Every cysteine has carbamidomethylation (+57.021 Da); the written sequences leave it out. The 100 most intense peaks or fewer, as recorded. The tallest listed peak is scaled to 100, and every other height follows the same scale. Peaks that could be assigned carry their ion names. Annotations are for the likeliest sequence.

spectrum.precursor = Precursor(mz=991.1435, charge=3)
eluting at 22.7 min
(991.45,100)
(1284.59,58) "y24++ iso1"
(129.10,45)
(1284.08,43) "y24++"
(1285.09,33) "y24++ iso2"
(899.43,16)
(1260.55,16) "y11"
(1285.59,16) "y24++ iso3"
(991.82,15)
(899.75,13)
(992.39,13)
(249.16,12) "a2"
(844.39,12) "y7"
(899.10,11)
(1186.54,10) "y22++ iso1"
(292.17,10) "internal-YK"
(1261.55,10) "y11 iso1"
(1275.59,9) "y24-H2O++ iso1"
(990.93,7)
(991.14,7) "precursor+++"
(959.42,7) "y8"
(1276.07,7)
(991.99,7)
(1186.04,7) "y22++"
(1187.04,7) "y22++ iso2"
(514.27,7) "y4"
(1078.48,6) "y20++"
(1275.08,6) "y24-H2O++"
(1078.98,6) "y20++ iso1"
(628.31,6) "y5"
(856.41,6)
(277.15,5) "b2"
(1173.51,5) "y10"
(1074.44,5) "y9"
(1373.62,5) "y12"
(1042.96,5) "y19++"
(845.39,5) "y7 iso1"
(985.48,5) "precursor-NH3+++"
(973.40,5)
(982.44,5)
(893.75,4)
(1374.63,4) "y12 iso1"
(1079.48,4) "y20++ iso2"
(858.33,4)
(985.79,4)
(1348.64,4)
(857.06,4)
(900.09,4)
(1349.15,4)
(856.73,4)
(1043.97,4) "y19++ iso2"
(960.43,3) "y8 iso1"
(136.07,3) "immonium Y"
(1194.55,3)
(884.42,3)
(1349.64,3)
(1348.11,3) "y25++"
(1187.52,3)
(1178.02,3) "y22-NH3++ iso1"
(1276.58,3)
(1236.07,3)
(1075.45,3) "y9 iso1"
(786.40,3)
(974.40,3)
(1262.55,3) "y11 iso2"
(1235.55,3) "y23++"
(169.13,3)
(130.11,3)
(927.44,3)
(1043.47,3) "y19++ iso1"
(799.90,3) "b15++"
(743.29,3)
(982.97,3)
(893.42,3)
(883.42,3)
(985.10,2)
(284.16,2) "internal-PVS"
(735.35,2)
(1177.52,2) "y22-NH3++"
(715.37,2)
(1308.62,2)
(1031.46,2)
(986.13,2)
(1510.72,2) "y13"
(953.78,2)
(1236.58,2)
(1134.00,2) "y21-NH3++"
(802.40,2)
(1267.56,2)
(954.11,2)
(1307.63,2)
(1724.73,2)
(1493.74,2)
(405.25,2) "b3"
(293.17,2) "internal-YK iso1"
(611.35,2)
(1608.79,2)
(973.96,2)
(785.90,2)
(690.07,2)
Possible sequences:
1) IYKPVSQAGSQQSSHLSVDDSENPNQR (very strong)

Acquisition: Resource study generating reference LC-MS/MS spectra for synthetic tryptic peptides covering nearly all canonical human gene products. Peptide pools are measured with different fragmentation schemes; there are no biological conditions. Conditions of this sample: run type: standard. MS2 fragmentation method: HCD. No biological sample was used; the peptides were synthesised.